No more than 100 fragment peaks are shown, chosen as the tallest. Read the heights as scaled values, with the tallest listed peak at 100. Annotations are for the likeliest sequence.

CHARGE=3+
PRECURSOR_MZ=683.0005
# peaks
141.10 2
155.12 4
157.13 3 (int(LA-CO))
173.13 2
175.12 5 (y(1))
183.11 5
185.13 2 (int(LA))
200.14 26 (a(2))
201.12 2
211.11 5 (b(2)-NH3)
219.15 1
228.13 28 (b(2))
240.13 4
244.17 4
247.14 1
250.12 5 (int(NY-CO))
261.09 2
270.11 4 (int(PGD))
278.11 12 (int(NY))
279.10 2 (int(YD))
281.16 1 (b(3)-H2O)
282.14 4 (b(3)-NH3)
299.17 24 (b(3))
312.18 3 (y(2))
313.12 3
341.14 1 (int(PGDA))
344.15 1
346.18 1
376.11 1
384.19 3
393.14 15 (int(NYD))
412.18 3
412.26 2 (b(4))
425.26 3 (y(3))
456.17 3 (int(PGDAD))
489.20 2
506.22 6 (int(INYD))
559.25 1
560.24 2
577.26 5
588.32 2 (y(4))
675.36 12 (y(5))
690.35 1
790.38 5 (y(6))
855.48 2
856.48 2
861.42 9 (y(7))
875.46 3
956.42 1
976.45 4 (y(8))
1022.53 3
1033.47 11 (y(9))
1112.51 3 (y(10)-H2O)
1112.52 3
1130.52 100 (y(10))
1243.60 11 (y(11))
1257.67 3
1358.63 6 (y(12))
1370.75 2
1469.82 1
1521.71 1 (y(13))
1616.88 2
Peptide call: NLAINYDLPGDADSYLHR [confident, 99%]
Modified residues: none | Formula: C90H135N25O30 | Monoisotopic mass: 2045.9807 Da | Matched intensity: 82% | Precursor neutral mass: 2045.980 Da | Peptide ends: one end was not made by the enzyme | Order not fixed by the main ion series: N1-L2

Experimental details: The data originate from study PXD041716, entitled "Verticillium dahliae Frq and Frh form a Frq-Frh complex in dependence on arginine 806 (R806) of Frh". The biological source of the sample is Verticillium dahliae JR2. Experimental condition: strain: JR2; material: mycelium; medium: simulated xylem medium; time: 2 days; extract: GFP pull-down eluate. The proteins had been digested by trypsin. Spectra from Q Exactive HF. Multiply charged fragments may be listed at their singly charged m/z, since the data were charge-deconvoluted.